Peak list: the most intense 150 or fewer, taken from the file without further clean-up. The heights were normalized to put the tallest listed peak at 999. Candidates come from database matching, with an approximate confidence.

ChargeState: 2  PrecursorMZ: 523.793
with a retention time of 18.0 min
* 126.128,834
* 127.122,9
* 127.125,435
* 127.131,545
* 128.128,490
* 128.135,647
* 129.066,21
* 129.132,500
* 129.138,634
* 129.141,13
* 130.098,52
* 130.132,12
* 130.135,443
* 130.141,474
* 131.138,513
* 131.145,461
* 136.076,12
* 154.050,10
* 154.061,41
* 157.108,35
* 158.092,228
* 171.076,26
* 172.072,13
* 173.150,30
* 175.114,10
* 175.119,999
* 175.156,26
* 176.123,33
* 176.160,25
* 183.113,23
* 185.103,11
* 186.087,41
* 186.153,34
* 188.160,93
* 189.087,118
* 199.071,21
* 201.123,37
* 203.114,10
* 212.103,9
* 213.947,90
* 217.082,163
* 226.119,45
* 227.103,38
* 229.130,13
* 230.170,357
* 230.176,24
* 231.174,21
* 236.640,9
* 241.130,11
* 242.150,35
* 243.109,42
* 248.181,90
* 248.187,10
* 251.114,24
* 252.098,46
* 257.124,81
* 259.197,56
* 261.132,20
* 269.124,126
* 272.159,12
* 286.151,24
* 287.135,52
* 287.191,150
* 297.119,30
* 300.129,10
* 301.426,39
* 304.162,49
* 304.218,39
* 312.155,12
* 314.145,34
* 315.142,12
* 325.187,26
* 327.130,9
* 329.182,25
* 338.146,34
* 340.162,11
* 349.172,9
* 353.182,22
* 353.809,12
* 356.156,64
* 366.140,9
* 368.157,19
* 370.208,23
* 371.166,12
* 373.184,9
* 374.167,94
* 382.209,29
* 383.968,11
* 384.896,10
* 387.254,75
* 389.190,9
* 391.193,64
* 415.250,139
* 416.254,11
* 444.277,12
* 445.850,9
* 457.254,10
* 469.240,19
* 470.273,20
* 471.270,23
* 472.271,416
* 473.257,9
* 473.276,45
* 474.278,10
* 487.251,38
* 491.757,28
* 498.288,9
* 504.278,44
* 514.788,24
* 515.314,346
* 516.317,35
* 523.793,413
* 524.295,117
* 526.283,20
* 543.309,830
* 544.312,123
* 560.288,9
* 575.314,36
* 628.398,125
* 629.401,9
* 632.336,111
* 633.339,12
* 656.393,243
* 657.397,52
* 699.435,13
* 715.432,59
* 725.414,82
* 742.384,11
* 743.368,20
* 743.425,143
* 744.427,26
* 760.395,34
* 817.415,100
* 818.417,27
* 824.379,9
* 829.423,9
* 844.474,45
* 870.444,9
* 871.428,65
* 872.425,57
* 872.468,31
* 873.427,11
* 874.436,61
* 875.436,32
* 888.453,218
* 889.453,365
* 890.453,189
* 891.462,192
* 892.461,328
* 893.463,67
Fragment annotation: 175.119 -> y1 +R | 304.162 -> y2 +E | 391.193 -> y3 +S | 504.278 -> y4 +L | 575.314 -> y5 +A | 632.336 -> y6 +G | 760.395 -> y7 +Q | 287.191 -> b1 +[TMT6plex]-G | 415.250 -> b2 +Q | 472.271 -> b3 +G | 543.309 -> b4 +A | 656.393 -> b5 +L | 743.425 -> b6 +S | 872.468 -> b7 +E | 157.108 -> y1-18 | 158.092 -> y1-17 | 286.151 -> y2-18 | 287.135 -> y2-17 | 373.184 -> y3-18 | 374.167 -> y3-17 | 487.251 -> y4-17 | 742.384 -> y7-18 | 743.368 -> y7-17 | 526.283 -> b4-17 | 725.414 -> b6-18 | 259.197 -> a1 | 387.254 -> a2 | 444.277 -> a3 | 515.314 -> a4 | 628.398 -> a5 | 715.432 -> a6 | 844.474 -> a7 | 514.788 -> prec-18(2+) | 523.793 -> prec(2+) | 129.066 -> int. GA | 183.113 -> int. LS-18 | 186.087 -> int. QG | 189.087 -> int. SE-28 | 199.071 -> int. SE-18 | 201.123 -> int. LS | 217.082 -> int. SE | 242.150 -> int. GAL | 257.124 -> int. QGA | 272.159 -> int. ALS | 329.182 -> int. GALS | 370.208 -> int. QGAL | 230.170 -> intact tag | 126.128 -> reporter | 127.122 -> reporter | 127.125 -> reporter | 127.131 -> reporter | 128.128 -> reporter | 128.135 -> reporter | 129.132 -> reporter | 129.138 -> reporter | 129.141 -> reporter | 130.132 -> reporter | 130.135 -> reporter | 130.141 -> reporter | 131.138 -> reporter | 131.145 -> reporter | 176.123 -> y1+i | 231.174 -> intact tag+i | 416.254 -> b2+i | 473.276 -> b3+i | 474.278 -> b3+2i | 516.317 -> a4+i | 524.295 -> prec(2+)+i | 544.312 -> b4+i | 629.401 -> a5+i | 633.339 -> y6+i | 657.397 -> b5+i | 744.427 -> b6+i
Leading candidate: [TMT6plex]-GQGALSER
P(correct): 99%
Other possibilities: none in contention
Mods: a TMT 6/10/11-plex tag on the N-terminus
Theoretical neutral mass: 1045.5719 Da
Cleavages seen: 7 of 7
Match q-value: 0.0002
Protein's organism: Mus musculus
Measured neutral mass: 1045.571 Da

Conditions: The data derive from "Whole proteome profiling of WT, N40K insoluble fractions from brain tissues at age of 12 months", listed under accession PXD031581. The analysed material came from Mus musculus. Conditions of this sample: run type: fraction series; material: hippocampus; time: 12 months of age; extract: RIPA-insoluble fraction (8 M urea, 2% SDS); tmt mix: wild type and N40K transgenic; fraction: 25. Proteins were cut into peptides with trypsin. Mass spectrometer: Q Exactive HF. Fragmentation method: HCD.